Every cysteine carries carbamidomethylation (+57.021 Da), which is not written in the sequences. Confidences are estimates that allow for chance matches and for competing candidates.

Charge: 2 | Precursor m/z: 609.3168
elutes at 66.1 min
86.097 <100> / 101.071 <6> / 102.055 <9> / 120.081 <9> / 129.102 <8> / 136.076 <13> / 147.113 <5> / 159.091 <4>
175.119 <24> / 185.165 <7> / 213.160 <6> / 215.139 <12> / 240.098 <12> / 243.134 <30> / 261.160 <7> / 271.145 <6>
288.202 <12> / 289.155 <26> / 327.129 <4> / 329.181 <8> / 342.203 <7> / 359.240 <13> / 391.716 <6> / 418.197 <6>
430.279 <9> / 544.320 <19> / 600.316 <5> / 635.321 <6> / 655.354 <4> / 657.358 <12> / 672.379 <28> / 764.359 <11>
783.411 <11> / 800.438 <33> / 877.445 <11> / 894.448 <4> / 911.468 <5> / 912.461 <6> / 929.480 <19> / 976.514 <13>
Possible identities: {"[Formyl]-FLEQQNAALR": "75%"}
Observed mass: 1216.619 Da
Fragment annotation:
86.097: imm L/I
101.071: imm Q
102.055: imm E
120.081: imm F
175.119: y1
215.139: internal-LE-CO
243.134: internal-LE
261.160: a2
271.145: b2-H2O
288.202: y2
289.155: b2
359.240: y3
418.197: b3
430.279: y4
544.320: y5
600.316: prec-H2O²⁺
655.354: y6-NH3
672.379: y6
783.411: y7-NH3
800.438: y7
911.468: y8-H2O
912.461: y8-NH3
929.480: y8

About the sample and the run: Organisms in this study: Homo sapiens and Mus musculus. Conditions of this sample: strain: hiPSC-derived induced neurons; material: induced neurons; time: 3 weeks; extract: postsynaptic density fraction. The protein sample was treated with trypsin for digestion. Mass spectrometer Q Exactive, fragmentation HCD.